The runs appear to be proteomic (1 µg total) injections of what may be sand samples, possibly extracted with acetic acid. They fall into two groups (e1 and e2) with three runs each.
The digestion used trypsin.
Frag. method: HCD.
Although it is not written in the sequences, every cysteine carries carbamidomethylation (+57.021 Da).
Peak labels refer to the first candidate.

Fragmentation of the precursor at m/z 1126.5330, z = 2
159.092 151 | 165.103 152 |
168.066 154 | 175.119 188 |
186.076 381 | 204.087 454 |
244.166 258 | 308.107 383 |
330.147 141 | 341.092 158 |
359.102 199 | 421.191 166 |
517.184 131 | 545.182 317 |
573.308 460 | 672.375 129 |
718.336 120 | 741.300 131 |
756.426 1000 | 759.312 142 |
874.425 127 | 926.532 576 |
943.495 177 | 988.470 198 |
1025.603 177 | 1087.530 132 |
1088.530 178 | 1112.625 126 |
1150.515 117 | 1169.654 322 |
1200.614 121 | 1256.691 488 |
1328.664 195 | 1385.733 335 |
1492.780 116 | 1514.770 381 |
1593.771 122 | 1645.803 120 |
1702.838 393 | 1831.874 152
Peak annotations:
| m/z | ion |
|---|---|
| 175.119 | y1 +R |
| 756.426 | y6 |
| 926.532 | y8 +GL |
| 1025.603 | y9 +V |
| 1112.625 | y10 +S |
| 1169.654 | y11 +G |
| 1256.691 | y12 +S |
| 1385.733 | y13 +E |
| 1514.770 | y14 +E |
| 1645.803 | y15 +M |
| 1702.838 | y16 +G |
| 1831.874 | y17 +E |
| 308.107 | b2 +FC |
| 421.191 | b3 +L |
Candidate sequences:
1. FCLEGMEESGSVGLPELLER [near certain]
Calculated mass: 2251.0501 Da
Explained intensity: 49%
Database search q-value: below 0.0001
Observed mass: 2251.051 Da